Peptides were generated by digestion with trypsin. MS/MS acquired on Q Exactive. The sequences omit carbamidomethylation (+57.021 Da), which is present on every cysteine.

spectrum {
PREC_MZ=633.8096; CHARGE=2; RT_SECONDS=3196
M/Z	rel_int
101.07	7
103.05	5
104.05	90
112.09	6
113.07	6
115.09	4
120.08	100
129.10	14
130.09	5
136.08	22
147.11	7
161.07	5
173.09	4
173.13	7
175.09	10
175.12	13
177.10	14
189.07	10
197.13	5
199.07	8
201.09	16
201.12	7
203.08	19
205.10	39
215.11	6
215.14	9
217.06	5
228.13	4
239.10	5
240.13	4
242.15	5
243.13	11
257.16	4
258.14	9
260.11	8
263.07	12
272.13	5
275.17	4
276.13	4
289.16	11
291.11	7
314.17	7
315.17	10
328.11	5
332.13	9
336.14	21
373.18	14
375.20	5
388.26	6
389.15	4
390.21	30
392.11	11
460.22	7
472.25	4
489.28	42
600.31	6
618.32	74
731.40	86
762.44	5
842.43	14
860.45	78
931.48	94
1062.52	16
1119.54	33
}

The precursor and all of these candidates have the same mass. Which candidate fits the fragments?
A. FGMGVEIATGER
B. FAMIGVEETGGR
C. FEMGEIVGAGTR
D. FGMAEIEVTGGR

Candidate D. Count of matched b and y ions: 6 for A, 4 for B, 2 for C and 12 for D.

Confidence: confident, 99%
Identified fragments:
immonium M: 104.05
immonium R-NH3: 112.09
immonium F: 120.08
int(GM-CO): 161.07
int(AE-CO): 173.09
int(VT-CO): 173.13
int(MA-CO): 175.09
y1: 175.12
a2: 177.10
int(GM): 189.07
int(AE): 201.09
int(VT): 201.12
int(MA): 203.08
b2: 205.10
y2-NH3: 215.11
int(EI-CO): 215.14
int(VTG-H2O): 240.13
int(EI): 243.13
int(VTG): 258.14
int(GMA): 260.11
y3-NH3: 272.13
y3: 289.16
int(AEI): 314.17
int(VTGG): 315.17
int(MAE): 332.13
b3: 336.14
y4-NH3: 373.18
int(GMAE): 389.15
y4: 390.21
y5-NH3: 472.25
y5: 489.28
y6-H2O: 600.31
y6: 618.32
y7: 731.40
y8-H2O: 842.43
y8: 860.45
y9: 931.48
y10: 1062.52
y11: 1119.54